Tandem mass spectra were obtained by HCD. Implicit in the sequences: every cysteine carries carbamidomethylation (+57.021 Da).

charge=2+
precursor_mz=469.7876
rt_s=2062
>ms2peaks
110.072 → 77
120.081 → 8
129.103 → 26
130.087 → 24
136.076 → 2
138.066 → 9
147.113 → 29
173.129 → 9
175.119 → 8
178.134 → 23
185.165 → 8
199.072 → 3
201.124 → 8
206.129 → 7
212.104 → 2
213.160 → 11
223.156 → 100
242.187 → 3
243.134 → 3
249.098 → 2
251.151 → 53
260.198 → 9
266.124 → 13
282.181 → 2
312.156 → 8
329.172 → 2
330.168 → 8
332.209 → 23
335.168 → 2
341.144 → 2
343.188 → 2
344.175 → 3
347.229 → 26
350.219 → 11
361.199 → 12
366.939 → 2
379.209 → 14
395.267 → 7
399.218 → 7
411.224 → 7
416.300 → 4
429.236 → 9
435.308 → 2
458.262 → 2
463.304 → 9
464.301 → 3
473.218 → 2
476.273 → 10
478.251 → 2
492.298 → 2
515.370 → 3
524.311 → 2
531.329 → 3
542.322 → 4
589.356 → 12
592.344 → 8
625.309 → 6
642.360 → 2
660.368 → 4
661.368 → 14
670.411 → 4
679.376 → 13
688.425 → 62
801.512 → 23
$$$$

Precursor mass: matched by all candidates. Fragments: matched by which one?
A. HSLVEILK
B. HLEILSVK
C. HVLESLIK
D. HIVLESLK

Selected: D, HIVLESLK.

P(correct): 99%
Explained peaks: 110.072 (immonium H), 129.103 (y1-H2O), 130.087 (y1-NH3), 147.113 (y1), 173.129 (internal SL-CO), 185.165 (internal IV-CO), 201.124 (internal SL), 213.160 (internal IV), 223.156 (a2), 242.187 (y2-H2O), 243.134 (internal LE), 251.151 (b2), 260.198 (y2), 312.156 (internal LES-H2O), 330.168 (internal LES), 332.209 (b3-H2O), 347.229 (y3), 350.219 (b3), 429.236 (internal VLES), 435.308 (a4), 458.262 (y4-H2O), 463.304 (b4), 476.273 (y4), 589.356 (y5), 592.344 (b5), 661.368 (b6-H2O), 670.411 (y6-H2O), 679.376 (b6), 688.425 (y6), 801.512 (y7)